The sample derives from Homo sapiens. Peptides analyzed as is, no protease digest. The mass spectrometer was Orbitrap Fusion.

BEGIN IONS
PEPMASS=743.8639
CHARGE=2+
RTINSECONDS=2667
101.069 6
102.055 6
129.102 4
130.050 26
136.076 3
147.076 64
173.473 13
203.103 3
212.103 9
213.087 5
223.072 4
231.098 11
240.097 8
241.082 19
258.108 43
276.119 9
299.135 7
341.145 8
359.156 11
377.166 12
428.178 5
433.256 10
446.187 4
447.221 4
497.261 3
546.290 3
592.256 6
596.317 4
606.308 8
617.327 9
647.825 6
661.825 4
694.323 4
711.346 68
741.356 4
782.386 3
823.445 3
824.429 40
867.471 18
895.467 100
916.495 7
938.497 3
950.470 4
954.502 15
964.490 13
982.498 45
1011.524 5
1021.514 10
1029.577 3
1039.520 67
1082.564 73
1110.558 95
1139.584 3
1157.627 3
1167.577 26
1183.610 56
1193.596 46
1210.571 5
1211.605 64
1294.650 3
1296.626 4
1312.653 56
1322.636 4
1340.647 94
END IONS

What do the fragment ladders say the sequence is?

The 2+ precursor ion, m/z 743.8639, has neutral mass 1485.713 Da.

From a start of water plus a proton (19.018), the y ions read from the C-terminal end:
y1 147.076: +128.058 = Q
y2 276.119: +129.043 = E
y3 377.166: +101.047 = T
y 592.256: +215.090 = a mass that would fit N + T, or Q + S
y 1210.571: +618.315 = residues not identified by this step
Whole peptide (MH+) minus the last y ion: 276.15 = a mass that would fit L/I + Y

b ions, from the N-terminus, starting at a proton (1.007):
b 433.256: +432.249 = residues not identified by this step
b 596.317: +163.061 = Y
b 711.346: +115.029 = D
b 824.429: +113.083 = L/I
b 895.467: +71.038 = A
b 982.498: +87.031 = S
b 1039.520: +57.022 = G
b 1110.558: +71.038 = A
b 1211.605: +101.047 = T
b 1340.647: +129.042 = E
MH+ less water exceeds the last b ion by 128.06, corresponding to Q

Between the cleavages of b 433.256 and y 1210.571, by the precursor mass: 156.10 = R

These singly charged ions give only part of the sequence: [276.15]RYDLASGATEQ. L = Leu or Ile.

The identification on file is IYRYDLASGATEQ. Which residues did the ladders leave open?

276.15 = IY (calculated 276.147)
Calculated mass 1485.710 Da; observed 1485.713 Da.

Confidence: 99%
What each peak is: 101.069 imm(Q), 102.055 imm(E), 130.050 y1-NH3, 136.076 imm(Y), 147.076 y1, 203.103 internal-TE-CO, 213.087 internal-TE-H2O, 231.098 internal-TE, 258.108 y2-H2O, 276.119 y2, 359.156 y3-H2O, 377.166 y3, 433.256 b3, 592.256 y6, 596.317 b4, 606.308 b11²⁺, 661.825 b12-H2O²⁺, 694.323 b5-NH3, 711.346 b5, 824.429 b6, 867.471 a7, 895.467 b7, 954.502 a8, 964.490 b8-H2O, 982.498 b8, 1011.524 a9, 1021.514 b9-H2O, 1039.520 b9, 1082.564 a10, 1110.558 b10, 1183.610 a11, 1193.596 b11-H2O, 1210.571 y11, 1211.605 b11, 1312.653 a12, 1322.636 b12-H2O, 1340.647 b12